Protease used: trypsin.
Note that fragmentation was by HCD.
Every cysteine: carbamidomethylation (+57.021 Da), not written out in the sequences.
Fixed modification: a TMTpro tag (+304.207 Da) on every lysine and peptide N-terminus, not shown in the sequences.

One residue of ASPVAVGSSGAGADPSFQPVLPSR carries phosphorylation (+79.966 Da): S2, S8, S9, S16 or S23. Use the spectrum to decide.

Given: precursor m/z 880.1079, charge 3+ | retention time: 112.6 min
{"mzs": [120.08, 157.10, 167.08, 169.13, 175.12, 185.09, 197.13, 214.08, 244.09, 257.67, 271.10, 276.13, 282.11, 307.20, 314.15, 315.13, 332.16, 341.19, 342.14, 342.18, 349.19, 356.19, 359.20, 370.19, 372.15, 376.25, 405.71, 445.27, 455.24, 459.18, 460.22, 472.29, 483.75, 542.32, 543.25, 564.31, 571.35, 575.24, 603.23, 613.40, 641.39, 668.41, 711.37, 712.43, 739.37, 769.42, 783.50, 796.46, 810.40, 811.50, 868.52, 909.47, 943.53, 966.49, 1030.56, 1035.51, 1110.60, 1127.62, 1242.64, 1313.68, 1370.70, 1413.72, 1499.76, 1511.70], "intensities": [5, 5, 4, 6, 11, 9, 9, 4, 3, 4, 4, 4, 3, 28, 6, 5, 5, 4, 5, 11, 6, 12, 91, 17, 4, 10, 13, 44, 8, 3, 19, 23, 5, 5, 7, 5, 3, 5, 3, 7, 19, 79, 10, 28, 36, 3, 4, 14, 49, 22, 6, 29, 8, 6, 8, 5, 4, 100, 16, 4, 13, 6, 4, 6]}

It is S2, and not S8, that fits b4 at 739.37, b5 at 810.40 and b6 at 909.47. b4 at 739.37, b5 at 810.40 and b6 at 909.47: consistent with S2, not with S9. There is a fit between b4 at 739.37, b5 at 810.40 and y10 at 1127.62 and S2, and none between b4 at 739.37, b5 at 810.40 and y10 at 1127.62 and S16. S2 bears the modification, and the peptide is AS[Phospho]PVAVGSSGAGADPSFQPVLPSR.

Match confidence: almost certain, 99%
Annotation:
175.12  y1
359.20  y3
472.29  y4
571.35  y5
668.41  y6
796.46  y7
943.53  y8
1030.56  y9
1127.62  y10
564.31  y10(2+)
1242.64  y11
1313.68  y12
1370.70  y13
376.25  b1
543.25  b2
739.37  b4
810.40  b5
909.47  b6
966.49  b7
1511.70  b14
341.19  y3-18
342.18  y3-17
445.27  b2-98
542.32  b3-98
641.39  b4-98
712.43  b5-98
811.50  b6-98
868.52  b7-98
1035.51  b8-18
1413.72  b14-98
711.37  a4
157.10  internal VG
167.08  internal PS-18
169.13  internal PV-28
185.09  internal PS
197.13  internal PV
244.09  internal GAD
276.13  internal FQ
314.15  internal PSF-18
315.13  internal AGAD
332.16  internal PSF
460.22  internal PSFQ
120.08  imm(F)